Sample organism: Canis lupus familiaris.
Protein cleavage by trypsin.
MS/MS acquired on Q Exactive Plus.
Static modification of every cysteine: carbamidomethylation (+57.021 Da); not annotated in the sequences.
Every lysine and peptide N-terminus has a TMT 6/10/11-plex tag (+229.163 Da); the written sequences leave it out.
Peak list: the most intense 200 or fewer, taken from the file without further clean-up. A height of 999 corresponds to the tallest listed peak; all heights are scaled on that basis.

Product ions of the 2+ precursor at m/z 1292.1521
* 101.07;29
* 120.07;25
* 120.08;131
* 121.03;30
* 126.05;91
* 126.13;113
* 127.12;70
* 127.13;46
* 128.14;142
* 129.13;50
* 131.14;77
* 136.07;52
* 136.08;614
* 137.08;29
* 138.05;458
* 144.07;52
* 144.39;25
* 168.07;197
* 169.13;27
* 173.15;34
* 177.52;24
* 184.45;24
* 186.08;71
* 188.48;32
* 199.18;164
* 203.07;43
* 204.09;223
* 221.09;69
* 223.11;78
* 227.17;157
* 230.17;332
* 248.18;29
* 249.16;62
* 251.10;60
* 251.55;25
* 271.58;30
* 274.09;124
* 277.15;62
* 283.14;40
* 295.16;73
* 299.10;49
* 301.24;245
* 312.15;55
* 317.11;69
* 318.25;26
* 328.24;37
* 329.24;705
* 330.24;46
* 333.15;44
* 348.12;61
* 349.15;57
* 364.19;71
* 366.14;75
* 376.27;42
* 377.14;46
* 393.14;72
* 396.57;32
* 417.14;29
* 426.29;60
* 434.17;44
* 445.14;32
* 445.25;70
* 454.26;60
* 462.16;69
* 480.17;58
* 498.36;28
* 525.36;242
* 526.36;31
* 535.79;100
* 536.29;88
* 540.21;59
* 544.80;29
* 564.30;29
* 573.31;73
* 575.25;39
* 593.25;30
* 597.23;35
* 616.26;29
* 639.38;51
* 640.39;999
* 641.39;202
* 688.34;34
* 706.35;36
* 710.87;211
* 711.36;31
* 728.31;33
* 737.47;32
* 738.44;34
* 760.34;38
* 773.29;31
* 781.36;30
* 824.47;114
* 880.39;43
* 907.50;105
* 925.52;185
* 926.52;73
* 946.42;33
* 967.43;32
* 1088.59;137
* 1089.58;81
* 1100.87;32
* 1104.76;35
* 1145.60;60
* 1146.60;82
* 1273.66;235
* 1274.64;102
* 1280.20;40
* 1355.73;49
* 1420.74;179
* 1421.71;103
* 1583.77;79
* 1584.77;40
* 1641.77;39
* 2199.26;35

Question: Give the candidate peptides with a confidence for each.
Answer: VPVDPSTYGQFYGGDSYIILY (high)

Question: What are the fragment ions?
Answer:
295.16 y(2)
329.24 b(1)
426.29 b(2)
525.36 b(3)
640.39 b(4)
824.47 b(6)
925.52 b(7)
1088.59 b(8)
1145.60 b(9)
1273.66 b(10)
1420.74 b(11)
277.15 y(2)-H2O
1641.77 y(14)-NH3
907.50 b(7)-H2O
301.24 a(1)
199.18 internal-II-CO
203.07 internal-DS
221.09 internal-YG
223.11 internal-SY-CO
227.17 internal-II
251.10 internal-SY
312.15 internal-PVD
317.11 internal-GGDS
333.15 internal-GQF
349.15 internal-YGQ
364.19 internal-SYI
393.14 internal-YGGD
101.07 Q immonium
120.08 F immonium
136.08 Y immonium
230.17 whole tag
126.13 reporter ion
127.12 reporter ion
127.13 reporter ion
128.14 reporter ion
129.13 reporter ion
131.14 reporter ion
137.08 Y immonium+i
330.24 b(1)+i
526.36 b(3)+i
641.39 b(4)+i
1146.60 b(9)+i